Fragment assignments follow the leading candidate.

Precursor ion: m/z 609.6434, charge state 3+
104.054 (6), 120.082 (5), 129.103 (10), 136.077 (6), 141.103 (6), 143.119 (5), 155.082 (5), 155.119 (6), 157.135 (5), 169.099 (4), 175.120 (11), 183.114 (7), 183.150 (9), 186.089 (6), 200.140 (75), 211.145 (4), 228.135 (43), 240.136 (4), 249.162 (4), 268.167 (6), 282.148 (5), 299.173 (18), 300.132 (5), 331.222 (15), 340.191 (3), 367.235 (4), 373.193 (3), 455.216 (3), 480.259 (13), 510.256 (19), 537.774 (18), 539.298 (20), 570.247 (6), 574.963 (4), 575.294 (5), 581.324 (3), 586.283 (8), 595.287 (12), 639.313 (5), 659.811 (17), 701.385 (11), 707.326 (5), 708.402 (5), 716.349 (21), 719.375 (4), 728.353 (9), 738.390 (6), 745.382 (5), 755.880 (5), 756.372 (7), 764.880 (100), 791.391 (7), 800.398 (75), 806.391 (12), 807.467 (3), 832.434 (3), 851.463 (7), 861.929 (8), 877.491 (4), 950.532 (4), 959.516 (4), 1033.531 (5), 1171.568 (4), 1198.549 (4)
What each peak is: 104.05 is imm(M), 141.10 is internal AP-CO, 169.10 is internal AP, 175.12 is y_1+, 183.15 is internal PL-CO, 200.14 is a_2+, 211.15 is internal PL, 228.14 is b_2+, 282.15 is b_3-NH3+, 299.17 is b_3+, 331.22 is y_2+, 340.19 is internal PLE, 373.19 is y_6++, 455.22 is internal PLED, 480.26 is y_8++, 510.26 is y_13+++, 537.77 is y_9++, 570.25 is internal PLEDD, 586.28 is y_10-H2O++, 595.29 is y_10++, 659.81 is y_11++, 716.35 is y_12++, 728.35 is y_6-NH3+, 745.38 is y_6+, 755.88 is y_13-H2O++, 756.37 is y_13-NH3++, 764.88 is y_13++, 791.39 is y_14-H2O++, 800.40 is y_14++, 959.52 is y_8+, 1171.57 is y_10-H2O+
Peptide matches: {"NIAPLEDDLTPMADRR": "99%"}
Monoisotopic mass: 1825.8992 Da
Precursor mass error: +5.0 ppm

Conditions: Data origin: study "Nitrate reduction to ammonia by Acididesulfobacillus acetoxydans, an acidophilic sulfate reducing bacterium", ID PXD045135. In terms of species, the sample is from Acididesulfobacillus acetoxydans. The sample: strain: DSM 29876; material: cells; medium: anoxic basal medium with glycerol and yeast extract; time: mid-exponential phase; treatment: sulfate as electron acceptor (20 mM sulfate). Peptides were generated by digestion with trypsin. Recorded with HCD fragmentation (instrument: Orbitrap Exploris 480).